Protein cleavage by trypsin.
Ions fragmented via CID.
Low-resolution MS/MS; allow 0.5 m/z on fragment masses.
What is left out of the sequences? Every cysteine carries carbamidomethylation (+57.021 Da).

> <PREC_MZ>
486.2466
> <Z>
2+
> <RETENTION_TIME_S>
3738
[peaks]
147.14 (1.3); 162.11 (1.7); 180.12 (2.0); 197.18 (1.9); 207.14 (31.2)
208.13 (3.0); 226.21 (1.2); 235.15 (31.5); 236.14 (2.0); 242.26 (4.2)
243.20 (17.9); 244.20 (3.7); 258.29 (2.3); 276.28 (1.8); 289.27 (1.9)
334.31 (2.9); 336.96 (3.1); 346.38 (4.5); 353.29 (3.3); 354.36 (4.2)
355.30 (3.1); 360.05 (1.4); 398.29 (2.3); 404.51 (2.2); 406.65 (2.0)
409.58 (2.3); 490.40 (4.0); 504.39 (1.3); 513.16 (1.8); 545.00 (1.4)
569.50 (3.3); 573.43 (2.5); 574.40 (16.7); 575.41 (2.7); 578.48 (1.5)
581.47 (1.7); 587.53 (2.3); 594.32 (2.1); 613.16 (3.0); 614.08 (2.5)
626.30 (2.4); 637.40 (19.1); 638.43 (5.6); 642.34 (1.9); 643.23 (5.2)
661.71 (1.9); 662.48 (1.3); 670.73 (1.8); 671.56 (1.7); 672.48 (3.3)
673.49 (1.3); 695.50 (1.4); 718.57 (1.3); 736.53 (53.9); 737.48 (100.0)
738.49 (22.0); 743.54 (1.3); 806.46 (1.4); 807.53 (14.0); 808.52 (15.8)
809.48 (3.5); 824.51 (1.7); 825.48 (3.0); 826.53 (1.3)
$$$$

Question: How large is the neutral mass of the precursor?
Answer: Using (m/z − 1.00728) × 2, the mass is 970.479 Da.

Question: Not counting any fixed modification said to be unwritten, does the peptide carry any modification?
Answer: Modifications to report: none.

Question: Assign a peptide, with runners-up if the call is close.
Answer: YAYDLAQK
Chance of being right: 99%
Alternatives: -

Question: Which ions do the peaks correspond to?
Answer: 207.14: a2 | 235.15: b2 | 258.29: y2-NH3 | 346.38: y3 | 398.29: b3 | 574.40: y5 | 575.41: y5 13C | 626.30: b5 | 737.48: y6 | 738.49: y6 13C | 807.53: b7-H2O | 808.52: y7 | 809.48: y7 13C | 825.48: b7 | 826.53: b7 13C

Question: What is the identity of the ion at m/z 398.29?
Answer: The peak at m/z 398.29 is the ion b3, which here means the first 3 residues (YAY), charge 1+.